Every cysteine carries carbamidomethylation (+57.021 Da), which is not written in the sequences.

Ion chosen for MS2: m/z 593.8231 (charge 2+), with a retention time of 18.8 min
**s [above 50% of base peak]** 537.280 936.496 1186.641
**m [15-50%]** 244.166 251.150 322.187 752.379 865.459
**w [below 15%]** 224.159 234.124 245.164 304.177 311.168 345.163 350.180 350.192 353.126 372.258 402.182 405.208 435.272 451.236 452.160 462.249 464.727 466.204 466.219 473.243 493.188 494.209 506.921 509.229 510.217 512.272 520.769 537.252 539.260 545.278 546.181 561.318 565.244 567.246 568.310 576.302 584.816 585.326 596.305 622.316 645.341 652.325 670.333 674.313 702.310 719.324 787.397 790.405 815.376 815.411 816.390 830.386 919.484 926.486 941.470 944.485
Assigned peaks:
y2	244.166
y3	372.258
y6	752.379
y7	865.459
y8	936.496
y9^2	537.280
b2	251.150
b3	322.187
b4	435.272
b6	652.325
b9^2	520.769
b3-18	304.177
p-18^2	584.816
p	1186.641
int. ALCG	402.182
int. LCGY	494.209
Leading candidate: LHALCGYKPK
Match confidence: 0.99
Modified residues: only the fixed ones; Formula: C54H87N15O13S; Share of listed intensity explained: 63%; Cleavages seen: 8 of 9; Organism: Caulobacter vibrioides; Observed mass: 1185.632 Da

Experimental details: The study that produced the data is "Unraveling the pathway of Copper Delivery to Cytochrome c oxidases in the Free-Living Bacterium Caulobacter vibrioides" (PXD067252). Organism of origin: Caulobacter vibrioides NA1000. Recorded for this sample: strain: NA1000; material: whole cells. The sample was digested using trypsin. The spectra were recorded on timsTOF Pro.